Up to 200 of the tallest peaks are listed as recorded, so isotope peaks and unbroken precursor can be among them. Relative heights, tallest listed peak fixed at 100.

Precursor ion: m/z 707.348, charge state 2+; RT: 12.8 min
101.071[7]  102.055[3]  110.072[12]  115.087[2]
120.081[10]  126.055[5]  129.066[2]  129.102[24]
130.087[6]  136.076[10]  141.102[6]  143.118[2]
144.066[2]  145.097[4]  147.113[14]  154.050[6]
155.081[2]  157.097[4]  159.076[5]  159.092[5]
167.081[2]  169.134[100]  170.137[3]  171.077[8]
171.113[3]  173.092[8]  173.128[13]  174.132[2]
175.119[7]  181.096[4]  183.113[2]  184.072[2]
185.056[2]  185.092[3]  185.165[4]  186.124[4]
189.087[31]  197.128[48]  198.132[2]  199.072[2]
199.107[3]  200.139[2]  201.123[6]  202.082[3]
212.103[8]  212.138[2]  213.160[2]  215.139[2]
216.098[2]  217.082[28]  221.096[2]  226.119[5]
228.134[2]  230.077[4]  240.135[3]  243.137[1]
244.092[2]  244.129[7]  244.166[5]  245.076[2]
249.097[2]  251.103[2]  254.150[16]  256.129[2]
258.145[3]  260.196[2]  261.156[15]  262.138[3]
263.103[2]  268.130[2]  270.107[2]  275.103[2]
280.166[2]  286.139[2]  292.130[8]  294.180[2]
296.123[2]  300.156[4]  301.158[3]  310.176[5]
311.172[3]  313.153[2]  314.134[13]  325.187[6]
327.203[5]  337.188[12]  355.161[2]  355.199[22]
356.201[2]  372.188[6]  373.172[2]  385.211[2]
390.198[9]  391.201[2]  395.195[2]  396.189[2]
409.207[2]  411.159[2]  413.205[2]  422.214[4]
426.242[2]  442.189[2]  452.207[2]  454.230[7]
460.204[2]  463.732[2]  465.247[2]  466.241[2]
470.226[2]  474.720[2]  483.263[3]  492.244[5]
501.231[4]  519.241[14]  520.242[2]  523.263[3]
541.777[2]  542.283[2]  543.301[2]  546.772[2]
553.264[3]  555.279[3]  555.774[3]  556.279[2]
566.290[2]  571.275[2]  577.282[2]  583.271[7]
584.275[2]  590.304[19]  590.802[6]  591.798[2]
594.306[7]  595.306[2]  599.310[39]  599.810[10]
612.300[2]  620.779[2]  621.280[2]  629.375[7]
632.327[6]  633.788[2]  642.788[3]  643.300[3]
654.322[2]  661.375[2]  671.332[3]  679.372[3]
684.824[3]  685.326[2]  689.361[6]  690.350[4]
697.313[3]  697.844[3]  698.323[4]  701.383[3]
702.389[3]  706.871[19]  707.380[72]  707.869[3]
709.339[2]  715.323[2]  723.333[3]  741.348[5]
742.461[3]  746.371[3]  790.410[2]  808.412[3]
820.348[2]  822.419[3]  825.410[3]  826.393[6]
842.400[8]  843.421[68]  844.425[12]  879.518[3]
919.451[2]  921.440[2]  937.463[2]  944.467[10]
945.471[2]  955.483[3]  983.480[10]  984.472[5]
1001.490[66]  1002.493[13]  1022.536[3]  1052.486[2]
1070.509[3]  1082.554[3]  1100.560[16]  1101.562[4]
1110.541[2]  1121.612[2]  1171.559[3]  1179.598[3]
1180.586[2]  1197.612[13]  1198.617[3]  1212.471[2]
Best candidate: SEPVGTPNIEENK
Certainty: high, 99%
Modified residues: none | Elemental formula: C59H96N16O24 | Monoisotopic mass: 1412.6783 Da | Share of listed intensity explained: 62% | Bonds covered: 11 of 12 | Protein's organism: Saccharomyces cerevisiae | Stretches of unproven order: S1-E2
Peaks accounted for: Imm-E 102.055; y1-H2O 129.102; y1-NH3 130.087; y1 147.113; internal VG 157.097; internal GT 159.076; internal PV-CO 169.134; internal PV-CO isotope 170.137; internal TP-CO 171.113; internal TP-H2O 181.096; a2 189.087; internal PV 197.128; internal PV isotope 198.132; b2-H2O 199.072; internal TP 199.107; internal NI-CO 200.139; internal PN 212.103; internal EN-CO 216.098; b2 217.082; internal NI 228.134; internal VGT-H2O 240.135; internal EN 244.092; y2-NH3 244.129; internal PVG 254.150; internal GTP 256.129; internal VGT 258.145; y2 261.156; a3 286.139; b3-H2O 296.123; internal TPN 313.153; b3 314.134; internal PNI 325.187; internal PVGT 355.199; internal PVGT isotope 356.201; y3-H2O 372.188; y3-NH3 373.172; a4 385.211; y3 390.198; y3 isotope 391.201; b4-H2O 395.195; b4 413.205; y7++ 422.214; internal PNIE 454.230; y8-H2O++ 463.732; b5 470.226; y9-H2O++ 492.244; y4-H2O 501.231; y4 519.241; y4 isotope 520.242; y10-H2O++ 541.777; y10-H2O++ isotope 542.283; b6-H2O 553.264; internal PVGTPN 566.290; b6 571.275; internal PNIEE 583.271; internal PNIEE isotope 584.275; y11-H2O++ 590.304; y11-H2O++ isotope 590.802; y11++ 599.310; y11++ isotope 599.810; y5 632.327; internal PNIEEN 697.313; y6 746.371; y7-H2O 825.410; y7-NH3 826.393; y7 843.421; y7 isotope 844.425; y8 944.467; y8 isotope 945.471; y9-H2O 983.480; y9 1001.490; y9 isotope 1002.493; y10-H2O 1082.554; y10 1100.560; y10 isotope 1101.562; y11-H2O 1179.598; y11-NH3 1180.586; y11 1197.612; y11 isotope 1198.617

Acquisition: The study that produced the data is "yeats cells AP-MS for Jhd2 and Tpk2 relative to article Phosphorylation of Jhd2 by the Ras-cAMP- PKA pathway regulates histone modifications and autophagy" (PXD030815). The sample was taken from Saccharomyces cerevisiae. Yeast grown in YPD to OD600 1.0; bead-beater lysis; anti-FLAG or IgG bead pull-down of tagged bait; on-bead reduction, alkylation, trypsin digestion; C18 desalting; nanoLC (PepMap C18, 70 min gradient) on Q Exactive HF, DDA; Proteome Discoverer search with phosphosites. Sample conditions: material: affinity-purified protein complexes from cell lysate; medium: YPD rich medium; time: grown to OD600 1.0; extract: anti-FLAG or IgG bead affinity purification, on-bead trypsin digest. For digestion, trypsin was used. Data were collected with HCD fragmentation on Q Exactive HF.